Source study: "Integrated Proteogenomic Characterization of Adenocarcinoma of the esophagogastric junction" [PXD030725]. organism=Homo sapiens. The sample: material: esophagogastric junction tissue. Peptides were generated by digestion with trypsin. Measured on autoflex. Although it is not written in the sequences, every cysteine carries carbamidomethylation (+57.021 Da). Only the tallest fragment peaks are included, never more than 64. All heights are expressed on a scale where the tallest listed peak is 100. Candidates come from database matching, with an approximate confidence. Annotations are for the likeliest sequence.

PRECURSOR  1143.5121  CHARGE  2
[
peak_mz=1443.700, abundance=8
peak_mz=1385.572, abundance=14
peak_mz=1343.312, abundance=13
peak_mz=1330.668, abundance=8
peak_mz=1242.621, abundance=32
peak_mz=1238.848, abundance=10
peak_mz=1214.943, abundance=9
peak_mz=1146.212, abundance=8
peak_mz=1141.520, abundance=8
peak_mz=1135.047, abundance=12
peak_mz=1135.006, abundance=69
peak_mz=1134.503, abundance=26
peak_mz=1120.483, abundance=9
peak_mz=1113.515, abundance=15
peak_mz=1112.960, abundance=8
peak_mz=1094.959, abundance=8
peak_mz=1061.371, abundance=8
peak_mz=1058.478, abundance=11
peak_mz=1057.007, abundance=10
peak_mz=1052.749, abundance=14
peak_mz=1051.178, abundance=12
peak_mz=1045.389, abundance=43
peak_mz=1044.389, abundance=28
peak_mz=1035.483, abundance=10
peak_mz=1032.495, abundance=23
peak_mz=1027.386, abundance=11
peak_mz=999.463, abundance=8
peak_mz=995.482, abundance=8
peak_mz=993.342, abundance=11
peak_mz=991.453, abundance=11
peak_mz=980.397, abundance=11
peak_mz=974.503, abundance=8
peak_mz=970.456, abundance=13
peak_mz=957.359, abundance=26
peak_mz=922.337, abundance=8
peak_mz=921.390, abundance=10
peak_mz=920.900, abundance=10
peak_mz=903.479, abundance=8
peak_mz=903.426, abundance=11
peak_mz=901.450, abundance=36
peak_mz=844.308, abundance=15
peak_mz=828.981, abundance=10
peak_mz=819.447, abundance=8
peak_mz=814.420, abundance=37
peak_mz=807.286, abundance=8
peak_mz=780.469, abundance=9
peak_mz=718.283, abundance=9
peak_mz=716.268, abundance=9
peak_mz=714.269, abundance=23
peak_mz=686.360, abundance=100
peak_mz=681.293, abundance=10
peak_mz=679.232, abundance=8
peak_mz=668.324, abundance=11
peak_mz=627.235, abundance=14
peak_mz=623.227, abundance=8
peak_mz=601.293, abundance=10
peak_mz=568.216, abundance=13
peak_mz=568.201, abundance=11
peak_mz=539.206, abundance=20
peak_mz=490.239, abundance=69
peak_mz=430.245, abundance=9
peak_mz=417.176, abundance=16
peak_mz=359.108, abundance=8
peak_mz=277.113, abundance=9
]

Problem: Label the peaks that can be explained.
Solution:
- y3, 490.239
- y5, 686.360
- b7, 714.269
- y6, 814.420
- y7, 901.450
- b9, 957.359
- y16++, 970.456
- y8, 1032.495
- b10, 1044.389
- p-H2O++, 1134.503
- p-NH3++, 1135.006
- y10, 1242.621
- b13, 1385.572
- y12, 1443.700

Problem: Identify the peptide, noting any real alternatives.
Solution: {"SSGDGYFENSPLMSQPVWER": 0.99}